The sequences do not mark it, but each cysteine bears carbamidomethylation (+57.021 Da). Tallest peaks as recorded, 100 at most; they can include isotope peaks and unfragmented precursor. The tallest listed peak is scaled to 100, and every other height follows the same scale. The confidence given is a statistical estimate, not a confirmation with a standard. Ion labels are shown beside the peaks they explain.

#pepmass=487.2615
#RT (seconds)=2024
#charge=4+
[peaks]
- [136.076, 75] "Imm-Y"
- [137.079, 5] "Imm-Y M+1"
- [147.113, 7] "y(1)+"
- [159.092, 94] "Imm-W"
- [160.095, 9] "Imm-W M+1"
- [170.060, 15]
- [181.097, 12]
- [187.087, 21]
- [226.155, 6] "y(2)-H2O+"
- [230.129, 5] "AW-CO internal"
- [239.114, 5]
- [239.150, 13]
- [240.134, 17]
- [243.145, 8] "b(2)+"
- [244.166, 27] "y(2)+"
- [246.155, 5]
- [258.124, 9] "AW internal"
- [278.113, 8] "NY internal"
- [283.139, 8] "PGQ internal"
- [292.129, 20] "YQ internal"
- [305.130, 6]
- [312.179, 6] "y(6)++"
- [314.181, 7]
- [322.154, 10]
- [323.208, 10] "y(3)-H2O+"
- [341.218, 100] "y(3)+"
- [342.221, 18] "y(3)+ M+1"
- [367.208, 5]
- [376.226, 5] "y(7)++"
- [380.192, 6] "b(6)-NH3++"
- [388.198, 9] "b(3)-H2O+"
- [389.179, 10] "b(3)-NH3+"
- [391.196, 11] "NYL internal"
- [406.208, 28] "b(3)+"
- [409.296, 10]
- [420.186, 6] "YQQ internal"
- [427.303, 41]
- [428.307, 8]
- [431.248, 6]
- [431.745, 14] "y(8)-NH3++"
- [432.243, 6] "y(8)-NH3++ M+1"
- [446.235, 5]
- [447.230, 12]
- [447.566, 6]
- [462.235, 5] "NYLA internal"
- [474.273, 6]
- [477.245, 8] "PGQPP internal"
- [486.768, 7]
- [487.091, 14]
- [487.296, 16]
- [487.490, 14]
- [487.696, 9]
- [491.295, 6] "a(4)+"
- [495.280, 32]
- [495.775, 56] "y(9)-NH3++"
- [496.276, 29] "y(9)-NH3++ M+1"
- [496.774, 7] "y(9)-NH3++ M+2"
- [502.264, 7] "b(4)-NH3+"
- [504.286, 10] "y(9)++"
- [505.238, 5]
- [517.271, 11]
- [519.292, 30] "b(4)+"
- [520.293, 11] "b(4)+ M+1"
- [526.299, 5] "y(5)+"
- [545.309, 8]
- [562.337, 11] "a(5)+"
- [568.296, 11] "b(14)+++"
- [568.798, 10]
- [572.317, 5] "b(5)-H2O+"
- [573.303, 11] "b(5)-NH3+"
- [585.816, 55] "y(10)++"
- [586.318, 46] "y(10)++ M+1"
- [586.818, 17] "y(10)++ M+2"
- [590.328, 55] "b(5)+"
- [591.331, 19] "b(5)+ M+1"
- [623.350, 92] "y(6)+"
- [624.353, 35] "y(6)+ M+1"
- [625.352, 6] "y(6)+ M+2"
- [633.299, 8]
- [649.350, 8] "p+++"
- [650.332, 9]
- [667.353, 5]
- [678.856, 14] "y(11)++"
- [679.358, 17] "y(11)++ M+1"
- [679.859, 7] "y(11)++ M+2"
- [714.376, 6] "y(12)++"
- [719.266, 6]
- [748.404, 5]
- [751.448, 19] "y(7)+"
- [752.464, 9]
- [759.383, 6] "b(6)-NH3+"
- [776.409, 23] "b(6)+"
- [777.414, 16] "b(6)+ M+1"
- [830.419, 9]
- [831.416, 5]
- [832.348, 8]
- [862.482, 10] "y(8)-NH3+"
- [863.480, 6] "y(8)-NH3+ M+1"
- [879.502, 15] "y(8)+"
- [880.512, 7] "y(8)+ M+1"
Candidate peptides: {"KNYLAWYQQKPGQPPK": "secure, 99%"}
Mods: none | Intensity explained: 75% | Bond coverage: 13 of 15 | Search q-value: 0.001 | Precursor neutral mass: 1945.017 Da | Termini: one end was not made by the enzyme

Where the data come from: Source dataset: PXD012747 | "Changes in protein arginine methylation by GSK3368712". Species sampled: Homo sapiens. Digestion: trypsin. Fragmentation type: HCD.